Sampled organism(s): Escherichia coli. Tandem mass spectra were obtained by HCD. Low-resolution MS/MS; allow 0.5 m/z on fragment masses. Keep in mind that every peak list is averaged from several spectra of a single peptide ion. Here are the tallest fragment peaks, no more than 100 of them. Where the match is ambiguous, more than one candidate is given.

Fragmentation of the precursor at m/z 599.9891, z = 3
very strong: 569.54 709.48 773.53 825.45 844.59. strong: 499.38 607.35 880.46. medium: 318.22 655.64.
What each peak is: 569.54 y5 | 773.53 y7 | 825.45 b9 | 844.59 y8
Potential peptides:
* SADKAPLAAEAM[+15.9949]GIIAPR | about even